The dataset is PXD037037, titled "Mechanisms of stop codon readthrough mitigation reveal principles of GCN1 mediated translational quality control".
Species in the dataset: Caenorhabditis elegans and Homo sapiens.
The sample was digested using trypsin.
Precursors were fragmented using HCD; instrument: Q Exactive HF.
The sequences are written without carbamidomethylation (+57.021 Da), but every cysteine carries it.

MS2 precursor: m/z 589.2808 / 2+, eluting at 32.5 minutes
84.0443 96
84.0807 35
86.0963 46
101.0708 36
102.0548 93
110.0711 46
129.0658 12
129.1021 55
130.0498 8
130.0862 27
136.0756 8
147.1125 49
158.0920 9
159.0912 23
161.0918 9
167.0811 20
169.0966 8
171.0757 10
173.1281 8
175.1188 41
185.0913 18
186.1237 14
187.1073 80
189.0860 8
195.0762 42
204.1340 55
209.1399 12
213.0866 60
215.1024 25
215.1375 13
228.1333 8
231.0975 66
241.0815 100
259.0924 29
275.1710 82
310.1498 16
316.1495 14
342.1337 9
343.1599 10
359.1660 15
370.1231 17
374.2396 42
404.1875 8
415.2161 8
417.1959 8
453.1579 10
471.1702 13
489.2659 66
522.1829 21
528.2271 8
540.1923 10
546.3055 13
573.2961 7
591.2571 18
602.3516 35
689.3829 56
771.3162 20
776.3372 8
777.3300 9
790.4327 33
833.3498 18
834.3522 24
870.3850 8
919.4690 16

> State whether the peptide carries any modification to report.
Modifications to report: none.

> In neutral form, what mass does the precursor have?
The expression (m/z − 1.00728) × 2 evaluates to 1176.547 Da.

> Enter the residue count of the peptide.
11 residues in total.

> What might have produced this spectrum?
EEETSIDVAGK (0.99)

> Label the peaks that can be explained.
147.1125: y1, 204.1340: y2, 275.1710: y3, 374.2396: y4, 489.2659: y5, 602.3516: y6, 689.3829: y7, 790.4327: y8, 919.4690: y9, 259.0924: b2, 129.1021: y1-H2O, 130.0862: y1-NH3, 186.1237: y2-H2O, 187.1073: y2-NH3, 241.0815: b2-H2O, 370.1231: b3-H2O, 471.1702: b4-H2O, 102.0548: a1, 231.0975: a2, 101.0708: int AG-CO, 129.0658: int AG, 161.0918: int TS-CO, 171.0757: int TS-H2O, 189.0860: int TS, 215.1024: int DV, 228.1333: int VAG, 316.1495: int SID, 343.1599: int DVAG, 415.2161: int SIDV, 417.1959: int TSID, 84.0443: E-H2O immonium, 84.0807: K-NH3 immonium, 86.0963: L/I immonium

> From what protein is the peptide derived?
Monocarboxylate transporter 1 (SLC16A1, P53985, Homo sapiens), residues 463 to 473.